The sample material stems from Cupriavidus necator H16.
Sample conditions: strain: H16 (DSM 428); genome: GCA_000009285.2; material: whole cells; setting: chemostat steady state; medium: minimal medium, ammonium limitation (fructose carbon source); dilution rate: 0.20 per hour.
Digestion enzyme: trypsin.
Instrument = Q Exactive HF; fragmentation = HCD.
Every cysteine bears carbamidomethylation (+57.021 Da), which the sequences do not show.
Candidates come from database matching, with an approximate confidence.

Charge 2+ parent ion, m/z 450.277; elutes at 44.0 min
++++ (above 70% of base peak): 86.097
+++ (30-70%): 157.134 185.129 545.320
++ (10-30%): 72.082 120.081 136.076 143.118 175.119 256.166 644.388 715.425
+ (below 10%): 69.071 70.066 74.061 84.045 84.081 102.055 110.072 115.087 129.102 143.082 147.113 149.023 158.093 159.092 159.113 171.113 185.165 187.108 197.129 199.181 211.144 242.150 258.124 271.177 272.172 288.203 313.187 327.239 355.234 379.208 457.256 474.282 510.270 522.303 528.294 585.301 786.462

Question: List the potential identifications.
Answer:
  LAAVAWIR - confident

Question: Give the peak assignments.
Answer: 72.082 is imm(V), 86.097 is imm(L/I), 115.087 is int AA-CO, 143.082 is int AA, 143.118 is int AV-CO, 157.134 is a(2)+, 158.093 is y(1)-NH3+, 159.092 is imm(W), 171.113 is int AV, 175.119 is y(1)+, 185.129 is b(2)+, 242.150 is int AAV, 256.166 is b(3)+, 258.124 is int AW, 271.177 is y(2)-NH3+, 288.203 is y(2)+, 313.187 is int AAVA, 327.239 is a(4)+, 355.234 is b(4)+, 457.256 is y(3)-NH3+, 474.282 is y(3)+, 528.294 is y(4)-NH3+, 545.320 is y(4)+, 644.388 is y(5)+, 715.425 is y(6)+, 786.462 is y(7)+

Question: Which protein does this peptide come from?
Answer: Histone-like nucleoid-structuring protein (H16_B1649, Q0K0P0), residues 9 to 16.